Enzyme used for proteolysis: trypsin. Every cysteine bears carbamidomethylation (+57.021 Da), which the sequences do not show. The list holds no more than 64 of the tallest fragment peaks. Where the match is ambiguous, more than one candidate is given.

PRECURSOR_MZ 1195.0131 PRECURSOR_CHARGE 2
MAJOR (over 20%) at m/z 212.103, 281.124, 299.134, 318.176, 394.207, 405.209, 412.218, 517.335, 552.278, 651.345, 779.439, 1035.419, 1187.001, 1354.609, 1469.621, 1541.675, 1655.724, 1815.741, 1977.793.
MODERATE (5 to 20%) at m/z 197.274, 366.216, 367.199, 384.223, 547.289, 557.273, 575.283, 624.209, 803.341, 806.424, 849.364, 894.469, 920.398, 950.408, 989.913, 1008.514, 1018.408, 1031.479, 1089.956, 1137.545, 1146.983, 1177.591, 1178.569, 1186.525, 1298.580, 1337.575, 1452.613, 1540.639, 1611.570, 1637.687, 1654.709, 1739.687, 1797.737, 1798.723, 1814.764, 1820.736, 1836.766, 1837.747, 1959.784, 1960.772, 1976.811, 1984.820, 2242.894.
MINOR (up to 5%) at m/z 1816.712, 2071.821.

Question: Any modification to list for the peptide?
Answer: No modifications to list.

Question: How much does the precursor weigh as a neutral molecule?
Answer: It is 2388.012 Da, since (m/z − 1.00728) × 2 gives that value.

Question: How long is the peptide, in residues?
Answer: Peptide length = 21 residues.

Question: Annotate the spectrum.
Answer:
y(3) +GNK 318.176
y(4) +S 405.209
y(5) +F 552.278
y(6) +V 651.345
y(7) +K 779.439
y(8) +D 894.469
y(9) +N 1008.514
y(10) +E 1137.545
y(12) +GC 1354.609
y(13) +D 1469.621
y(15) +NA 1654.709
y(16) +C 1814.764
y(17) +Y 1977.793
b(2) +PN 212.103
b(3) +S 299.134
b(4) +I 412.218
b(5) +Y 575.283
b(7) +CN 849.364
b(8) +A 920.398
b(9) +D 1035.419
b(16) 1837.747
b(17) +F 1984.820
b(18) +S 2071.821
b(20) +GN 2242.894
y(12)-NH3 1337.575
y(13)-NH3 1452.613
y(15)-NH3 1637.687
y(16)-NH3 1797.737
y(17)-H2O 1959.784
y(17)-NH3 1960.772
b(3)-H2O 281.124
b(4)-H2O 394.207
b(5)-H2O 557.273
b(9)-NH3 1018.408
b(16)-NH3 1820.736
a(4) 384.223
a(5) 547.289

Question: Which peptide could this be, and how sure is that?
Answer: {"PNSIYCNADGCENDKVFSGNK": 0.99}

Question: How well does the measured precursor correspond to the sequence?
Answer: The expected m/z is 1195.0128, making the error +0.2 ppm.

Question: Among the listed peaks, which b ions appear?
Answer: b2, b3, b4, b5, b7, b8, b9, b16, b17, b18 and b20.

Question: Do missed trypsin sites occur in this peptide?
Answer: The chain stayed uncut after K15, which makes 1.